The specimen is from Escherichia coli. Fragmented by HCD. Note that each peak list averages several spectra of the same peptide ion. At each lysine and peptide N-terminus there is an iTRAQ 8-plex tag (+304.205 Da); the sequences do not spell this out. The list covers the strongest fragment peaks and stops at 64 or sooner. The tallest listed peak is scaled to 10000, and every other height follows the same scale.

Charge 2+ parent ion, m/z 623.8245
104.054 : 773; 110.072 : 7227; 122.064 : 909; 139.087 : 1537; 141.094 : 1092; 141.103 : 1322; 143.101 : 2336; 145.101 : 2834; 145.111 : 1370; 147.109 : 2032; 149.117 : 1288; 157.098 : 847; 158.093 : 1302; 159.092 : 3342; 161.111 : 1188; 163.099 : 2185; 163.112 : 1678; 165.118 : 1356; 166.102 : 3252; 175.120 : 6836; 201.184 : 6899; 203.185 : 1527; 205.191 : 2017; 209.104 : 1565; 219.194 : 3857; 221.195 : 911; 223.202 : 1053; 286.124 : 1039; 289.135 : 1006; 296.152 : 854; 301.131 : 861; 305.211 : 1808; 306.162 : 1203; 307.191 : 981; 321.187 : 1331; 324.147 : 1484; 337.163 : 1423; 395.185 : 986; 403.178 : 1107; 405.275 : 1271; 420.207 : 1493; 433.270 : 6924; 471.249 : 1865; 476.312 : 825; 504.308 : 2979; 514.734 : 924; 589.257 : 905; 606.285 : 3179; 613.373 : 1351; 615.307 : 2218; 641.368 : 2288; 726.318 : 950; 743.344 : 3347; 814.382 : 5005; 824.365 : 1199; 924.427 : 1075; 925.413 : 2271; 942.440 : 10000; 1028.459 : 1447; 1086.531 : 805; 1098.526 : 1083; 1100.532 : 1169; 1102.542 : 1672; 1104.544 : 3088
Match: QAHWNMR
Confidence in the match: 99%
Intensity explained: 48%
From protein: DNA protection during starvation protein (dps, P0ABT2)
Taxon: Escherichia coli
Residues the ladder does not order: none
What each peak is:
104.054 : 773 (immonium M); 110.072 : 7227 (immonium H); 122.064 : 909 (?); 139.087 : 1537 (?); 141.094 : 1092 (?); 141.103 : 1322 (?); 143.101 : 2336 (?); 145.101 : 2834 (?); 145.111 : 1370 (?); 147.109 : 2032 (?); 149.117 : 1288 (?); 157.098 : 847 (?); 158.093 : 1302 (y1-NH3+); 159.092 : 3342 (immonium W); 161.111 : 1188 (?); 163.099 : 2185 (?); 163.112 : 1678 (?); 165.118 : 1356 (?); 166.102 : 3252 (?); 175.120 : 6836 (y1+); 201.184 : 6899 (?); 203.185 : 1527 (?); 205.191 : 2017 (?); 209.104 : 1565 (internal AH); 219.194 : 3857 (?); 221.195 : 911 (?); 223.202 : 1053 (?); 286.124 : 1039 (?); 289.135 : 1006 (y2-NH3+); 296.152 : 854 (internal HW-CO); 301.131 : 861 (internal WN); 305.211 : 1808 (intact tag); 306.162 : 1203 (y2+); 307.191 : 981 (?); 321.187 : 1331 (?); 324.147 : 1484 (internal HW); 337.163 : 1423 (?); 395.185 : 986 (internal AHW); 403.178 : 1107 (y3-NH3+); 405.275 : 1271 (a1+); 420.207 : 1493 (y3+); 433.270 : 6924 (b1+); 471.249 : 1865 (b5++); 476.312 : 825 (a2+); 504.308 : 2979 (b2+); 514.734 : 924 (?); 589.257 : 905 (y4-NH3+); 606.285 : 3179 (y4+); 613.373 : 1351 (a3+); 615.307 : 2218 (prec-NH3++); 641.368 : 2288 (b3+); 726.318 : 950 (y5-NH3+); 743.344 : 3347 (y5+); 814.382 : 5005 (y6+); 824.365 : 1199 (?); 924.427 : 1075 (?); 925.413 : 2271 (?); 942.440 : 10000 (?); 1028.459 : 1447 (?); 1086.531 : 805 (?); 1098.526 : 1083 (?); 1100.532 : 1169 (?); 1102.542 : 1672 (?); 1104.544 : 3088 (?)